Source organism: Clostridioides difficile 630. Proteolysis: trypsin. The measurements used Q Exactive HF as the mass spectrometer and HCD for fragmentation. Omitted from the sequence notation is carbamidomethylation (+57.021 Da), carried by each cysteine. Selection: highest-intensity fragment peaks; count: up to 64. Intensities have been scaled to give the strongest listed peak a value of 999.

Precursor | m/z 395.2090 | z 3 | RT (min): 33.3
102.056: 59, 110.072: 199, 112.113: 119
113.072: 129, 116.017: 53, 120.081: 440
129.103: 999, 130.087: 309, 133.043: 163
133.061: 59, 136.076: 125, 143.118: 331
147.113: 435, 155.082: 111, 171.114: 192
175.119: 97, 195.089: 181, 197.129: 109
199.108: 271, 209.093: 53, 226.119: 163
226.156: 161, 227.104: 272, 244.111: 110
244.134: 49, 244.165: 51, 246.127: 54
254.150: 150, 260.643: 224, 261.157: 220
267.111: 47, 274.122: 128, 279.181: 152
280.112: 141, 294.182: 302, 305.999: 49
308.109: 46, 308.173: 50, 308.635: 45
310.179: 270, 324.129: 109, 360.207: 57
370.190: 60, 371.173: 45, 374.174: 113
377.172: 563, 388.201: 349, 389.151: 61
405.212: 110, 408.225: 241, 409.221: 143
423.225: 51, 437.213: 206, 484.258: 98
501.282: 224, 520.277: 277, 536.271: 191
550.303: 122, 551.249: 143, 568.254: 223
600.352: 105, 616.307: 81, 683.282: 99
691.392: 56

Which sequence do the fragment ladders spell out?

The 3+ precursor ion, m/z 395.2090, has neutral mass 1182.605 Da.

y ladder from the C-terminus, baseline water + proton = 19.018:
y1 147.113: +128.095 = K
y2 294.182: +147.069 = F
y3 423.225: +129.043 = E
y4 520.277: +97.052 = P
Difference between MH+ and the last y ion: 663.34 = an unresolved gap

b series read N-terminus first; origin at a proton (1.007):
b2 171.114: +170.107 = perhaps A + V, or G + L/I (order unknown)
b3 308.173: +137.059 = H
b4 437.213: +129.040 = E
b5 550.303: +113.090 = L/I

Joining the ladders at b 550.303 and y 520.277: 114.04 = N

These singly charged ions give only part of the sequence: (170.107 Da)HELNPEFK. Mass does not tell L from I, so L stands for either.

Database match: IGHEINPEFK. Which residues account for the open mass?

- IG: calculated 170.106, observed 170.107
Its calculated mass is 1182.603 Da, and the precursor gives 1182.605.

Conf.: 99%
Ion assignments:
m/z 147.113: y1
m/z 294.182: y2
m/z 423.225: y3
m/z 520.277: y4
m/z 260.643: y4++
m/z 171.114: b2
m/z 308.173: b3
m/z 437.213: b4
m/z 550.303: b5
m/z 129.103: y1-H2O
m/z 130.087: y1-NH3
m/z 405.212: y3-H2O
m/z 616.307: y5-H2O
m/z 143.118: a2
m/z 409.221: a4
m/z 324.129: internal GHE
m/z 374.174: internal PEF
m/z 102.056: E immonium
m/z 110.072: H immonium
m/z 120.081: F immonium
Probable second peptide in the scan: KVCLDCFNK (3+, m/z 395.19): y2 261.157, b3 388.201, y3 408.225, y4 568.254, y5 683.282